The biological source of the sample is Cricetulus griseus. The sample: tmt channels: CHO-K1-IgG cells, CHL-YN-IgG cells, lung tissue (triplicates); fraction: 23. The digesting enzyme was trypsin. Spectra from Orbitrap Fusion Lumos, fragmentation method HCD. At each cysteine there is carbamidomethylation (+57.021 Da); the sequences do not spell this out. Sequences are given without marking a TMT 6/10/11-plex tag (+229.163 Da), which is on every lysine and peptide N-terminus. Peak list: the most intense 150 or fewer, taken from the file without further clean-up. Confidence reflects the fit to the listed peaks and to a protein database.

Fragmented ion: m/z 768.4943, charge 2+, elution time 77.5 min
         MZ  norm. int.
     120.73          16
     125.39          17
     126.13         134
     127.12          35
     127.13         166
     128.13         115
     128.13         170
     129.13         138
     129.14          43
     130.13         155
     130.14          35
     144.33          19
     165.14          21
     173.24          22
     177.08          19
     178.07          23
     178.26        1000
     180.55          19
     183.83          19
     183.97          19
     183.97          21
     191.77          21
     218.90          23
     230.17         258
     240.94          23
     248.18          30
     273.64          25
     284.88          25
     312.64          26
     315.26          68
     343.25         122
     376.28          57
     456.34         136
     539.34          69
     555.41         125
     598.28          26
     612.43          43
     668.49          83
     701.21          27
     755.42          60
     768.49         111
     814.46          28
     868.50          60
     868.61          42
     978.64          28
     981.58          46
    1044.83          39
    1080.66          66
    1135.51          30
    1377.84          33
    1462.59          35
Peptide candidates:
1. LIVLLSEYK, high
Elemental formula: C68[13C]8H128N12[15N]2O18; Error: +0.0 ppm; Share of listed intensity explained: 58%; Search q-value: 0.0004; Source protein: Mitotic checkpoint serine/threonine-protein kinase BUB1 (Bub1, A0A8C2QEB8); Species: Cricetulus griseus; Residues the ladder does not order: none
Ion assignments: 126.13 [reporter ion]; 127.12 [reporter ion]; 127.13 [reporter ion]; 128.13 [reporter ion]; 128.13 [reporter ion]; 129.13 [reporter ion]; 129.14 [reporter ion]; 130.13 [reporter ion]; 130.14 [reporter ion]; 230.17 [cleaved tag]; 315.26 [a1]; 343.25 [b1]; 376.28 [y1]; 456.34 [b2]; 539.34 [y2]; 555.41 [b3]; 668.49 [b4]; 755.42 [y4]; 768.49 [precursor 2+]; 868.50 [y5]; 868.61 [b6]; 981.58 [y6]; 1080.66 [y7]